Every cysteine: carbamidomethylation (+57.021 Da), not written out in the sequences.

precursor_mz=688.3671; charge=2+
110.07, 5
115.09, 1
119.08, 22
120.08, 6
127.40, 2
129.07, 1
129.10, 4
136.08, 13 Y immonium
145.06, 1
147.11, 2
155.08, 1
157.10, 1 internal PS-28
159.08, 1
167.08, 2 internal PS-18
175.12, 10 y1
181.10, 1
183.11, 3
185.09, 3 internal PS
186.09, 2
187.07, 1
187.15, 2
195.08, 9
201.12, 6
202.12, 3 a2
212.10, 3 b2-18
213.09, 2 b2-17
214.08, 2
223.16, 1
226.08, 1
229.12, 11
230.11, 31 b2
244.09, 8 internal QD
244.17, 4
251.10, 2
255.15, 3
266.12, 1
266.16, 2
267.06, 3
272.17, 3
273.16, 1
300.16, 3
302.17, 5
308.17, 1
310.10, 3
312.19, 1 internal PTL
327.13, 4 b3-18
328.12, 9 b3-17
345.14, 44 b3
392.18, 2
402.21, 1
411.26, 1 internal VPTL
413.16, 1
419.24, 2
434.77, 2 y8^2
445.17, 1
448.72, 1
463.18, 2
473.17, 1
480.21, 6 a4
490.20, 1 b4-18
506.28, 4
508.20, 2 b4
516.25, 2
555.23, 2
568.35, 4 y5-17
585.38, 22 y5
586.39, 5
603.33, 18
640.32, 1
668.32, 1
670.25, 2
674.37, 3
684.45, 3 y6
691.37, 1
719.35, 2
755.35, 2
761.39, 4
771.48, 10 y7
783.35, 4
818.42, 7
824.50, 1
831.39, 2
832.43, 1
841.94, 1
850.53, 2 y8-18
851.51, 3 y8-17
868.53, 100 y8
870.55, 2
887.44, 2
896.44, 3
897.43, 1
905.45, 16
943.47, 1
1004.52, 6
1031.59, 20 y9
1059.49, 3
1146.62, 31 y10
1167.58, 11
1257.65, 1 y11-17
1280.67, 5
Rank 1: TQDYPSVPTLVR
Confidence in the match: high, 99%
Not ruled out: none
PTMs: none
Calculated monoisotopic mass: 1374.7143 Da
Precursor error: +3.9 ppm
Neutral mass: 1374.720 Da

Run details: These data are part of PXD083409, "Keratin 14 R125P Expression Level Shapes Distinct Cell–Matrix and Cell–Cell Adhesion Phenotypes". Organism: Homo sapiens. Conditions of this sample: material: integrin adhesion complexes from keratinocytes; time: 72 h culture; extract: DTBP-crosslinked integrin adhesion complex isolation, in-gel trypsin digestion. The digest was prepared with trypsin. Acquisition was done on Q Exactive HF.